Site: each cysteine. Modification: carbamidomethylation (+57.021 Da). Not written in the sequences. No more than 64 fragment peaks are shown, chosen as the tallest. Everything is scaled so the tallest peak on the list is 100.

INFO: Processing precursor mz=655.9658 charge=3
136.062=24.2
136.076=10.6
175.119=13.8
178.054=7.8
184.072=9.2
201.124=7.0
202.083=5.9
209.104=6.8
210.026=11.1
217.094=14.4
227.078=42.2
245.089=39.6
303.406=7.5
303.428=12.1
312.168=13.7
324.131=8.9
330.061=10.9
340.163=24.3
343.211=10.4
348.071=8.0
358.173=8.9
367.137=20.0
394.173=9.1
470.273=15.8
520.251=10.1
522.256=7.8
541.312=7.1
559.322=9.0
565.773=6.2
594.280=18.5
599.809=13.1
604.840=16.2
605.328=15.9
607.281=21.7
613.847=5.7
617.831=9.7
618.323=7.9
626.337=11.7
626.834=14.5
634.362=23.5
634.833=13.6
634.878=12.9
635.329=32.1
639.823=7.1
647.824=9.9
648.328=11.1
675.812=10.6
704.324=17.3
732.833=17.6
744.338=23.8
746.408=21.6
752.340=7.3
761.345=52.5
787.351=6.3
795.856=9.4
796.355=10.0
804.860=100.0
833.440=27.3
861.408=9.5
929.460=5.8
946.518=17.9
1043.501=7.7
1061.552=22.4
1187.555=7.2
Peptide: (carb)-GGSISGGGYGSGGGKHSSGGGSR - 0.85
Calculated mass: 1964.8685 Da; Share of listed intensity explained: 52%; Bonds covered: 15 of 22; Species: Homo sapiens; Order taken from the database: G1-S3, G14-K15, S18-G19, G20-S22
Annotation:
136.062=24.2 (unknown)
136.076=10.6 (immonium Y)
175.119=13.8 (y1+)
178.054=7.8 (unknown)
184.072=9.2 (internal-SGG-H2O)
201.124=7.0 (internal-SI)
202.083=5.9 (internal-SGG)
209.104=6.8 (unknown)
210.026=11.1 (unknown)
217.094=14.4 (a3+)
227.078=42.2 (b3-H2O+)
245.089=39.6 (b3+)
303.406=7.5 (unknown)
303.428=12.1 (unknown)
312.168=13.7 (unknown)
324.131=8.9 (unknown)
330.061=10.9 (unknown)
340.163=24.3 (b4-H2O+)
343.211=10.4 (unknown)
348.071=8.0 (unknown)
358.173=8.9 (b4+)
367.137=20.0 (unknown)
394.173=9.1 (unknown)
470.273=15.8 (unknown)
520.251=10.1 (y6+)
522.256=7.8 (y12++)
541.312=7.1 (unknown)
559.322=9.0 (unknown)
565.773=6.2 (y13++)
594.280=18.5 (y14++)
599.809=13.1 (unknown)
604.840=16.2 (unknown)
605.328=15.9 (unknown)
607.281=21.7 (y7+)
613.847=5.7 (unknown)
617.831=9.7 (unknown)
618.323=7.9 (unknown)
626.337=11.7 (unknown)
626.834=14.5 (unknown)
634.362=23.5 (unknown)
634.833=13.6 (unknown)
634.878=12.9 (unknown)
635.329=32.1 (unknown)
639.823=7.1 (unknown)
647.824=9.9 (unknown)
648.328=11.1 (unknown)
675.812=10.6 (y15++)
704.324=17.3 (y16++)
732.833=17.6 (y17++)
744.338=23.8 (y8+)
746.408=21.6 (unknown)
752.340=7.3 (y18-H2O++)
761.345=52.5 (y18++)
787.351=6.3 (unknown)
795.856=9.4 (b19++)
796.355=10.0 (y19-NH3++)
804.860=100.0 (y19++)
833.440=27.3 (unknown)
861.408=9.5 (y20++)
929.460=5.8 (y10+)
946.518=17.9 (unknown)
1043.501=7.7 (y12+)
1061.552=22.4 (unknown)
1187.555=7.2 (y14+)

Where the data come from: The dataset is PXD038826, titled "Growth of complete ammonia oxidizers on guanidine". The sample material stems from Candidatus Nitrospira inopinata. Cells lysed in urea/thiourea, reduced with DTT, alkylated with iodoacetamide, trypsin digested, desalted on C18 ZipTips; nanoLC-MS on Q Exactive HF, Orbitrap MS 350-1550 m/z at 120,000 resolution. Proteins were subjected to digestion with trypsin. Data were collected with HCD fragmentation on Q Exactive HF.